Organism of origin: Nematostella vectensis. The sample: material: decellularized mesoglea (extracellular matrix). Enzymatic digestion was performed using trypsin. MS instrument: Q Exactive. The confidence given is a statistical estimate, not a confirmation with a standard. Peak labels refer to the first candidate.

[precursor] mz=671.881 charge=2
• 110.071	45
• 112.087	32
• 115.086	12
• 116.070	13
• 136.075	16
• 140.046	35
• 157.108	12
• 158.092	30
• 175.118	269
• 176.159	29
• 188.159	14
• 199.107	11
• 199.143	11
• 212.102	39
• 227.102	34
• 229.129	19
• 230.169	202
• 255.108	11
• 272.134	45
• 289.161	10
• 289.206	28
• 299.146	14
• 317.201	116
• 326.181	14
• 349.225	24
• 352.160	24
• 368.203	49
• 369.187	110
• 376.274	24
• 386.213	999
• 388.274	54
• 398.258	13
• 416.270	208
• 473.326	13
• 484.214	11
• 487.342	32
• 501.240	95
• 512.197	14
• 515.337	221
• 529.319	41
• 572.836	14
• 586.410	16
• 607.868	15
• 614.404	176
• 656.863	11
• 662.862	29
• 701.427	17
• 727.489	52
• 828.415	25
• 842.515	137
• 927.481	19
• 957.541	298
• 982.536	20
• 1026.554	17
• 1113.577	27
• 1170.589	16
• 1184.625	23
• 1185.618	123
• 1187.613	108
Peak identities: 175.118 [y1], 289.161 [y2], 386.213 [y3], 501.240 [y4], 828.415 [y7], 927.481 [y8], 1026.554 [y9], 317.201 [b1], 416.270 [b2], 515.337 [b3], 614.404 [b4], 727.489 [b5], 842.515 [b6], 957.541 [b7], 157.108 [y1-H2O], 158.092 [y1-NH3], 272.134 [y2-NH3], 368.203 [y3-H2O], 369.187 [y3-NH3], 484.214 [y4-NH3], 398.258 [b2-H2O], 289.206 [a1], 388.274 [a2], 487.342 [a3], 586.410 [a4], 199.143 [internal VV], 212.102 [internal PN], 112.087 [imm R-NH3], 230.169 [intact tag]
Top hit: [+229.1629]-SVVVLDDPNR
Match probability: 99%
Alternative assignments: none
Theoretical neutral mass: 1341.7455 Da; Explained intensity: 80%; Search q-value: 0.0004; Residues the ladder does not order: none